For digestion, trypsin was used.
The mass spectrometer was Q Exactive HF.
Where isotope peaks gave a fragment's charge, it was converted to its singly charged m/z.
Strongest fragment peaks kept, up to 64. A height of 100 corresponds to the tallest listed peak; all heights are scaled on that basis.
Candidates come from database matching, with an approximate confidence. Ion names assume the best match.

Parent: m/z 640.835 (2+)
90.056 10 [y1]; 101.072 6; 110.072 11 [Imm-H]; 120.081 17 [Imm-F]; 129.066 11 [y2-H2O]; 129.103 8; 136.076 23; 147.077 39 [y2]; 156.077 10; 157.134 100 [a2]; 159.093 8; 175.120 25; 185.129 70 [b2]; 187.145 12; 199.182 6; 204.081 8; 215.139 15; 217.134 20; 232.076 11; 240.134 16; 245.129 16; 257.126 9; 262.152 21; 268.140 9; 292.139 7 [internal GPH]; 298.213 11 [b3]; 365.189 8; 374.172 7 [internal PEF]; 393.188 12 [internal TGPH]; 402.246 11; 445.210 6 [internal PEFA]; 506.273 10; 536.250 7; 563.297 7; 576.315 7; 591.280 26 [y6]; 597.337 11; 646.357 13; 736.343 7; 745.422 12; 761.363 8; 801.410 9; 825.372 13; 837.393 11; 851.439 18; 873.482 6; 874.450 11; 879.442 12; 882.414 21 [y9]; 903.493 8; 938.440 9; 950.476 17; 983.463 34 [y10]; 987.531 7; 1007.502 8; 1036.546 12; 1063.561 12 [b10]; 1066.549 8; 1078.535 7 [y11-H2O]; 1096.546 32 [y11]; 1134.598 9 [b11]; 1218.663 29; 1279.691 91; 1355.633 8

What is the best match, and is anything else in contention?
{"AILTGPHPEFAGA": "99%"}

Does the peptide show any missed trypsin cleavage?
The peptide contains none.

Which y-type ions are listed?
y1, y2, y6, y9, y10 and y11.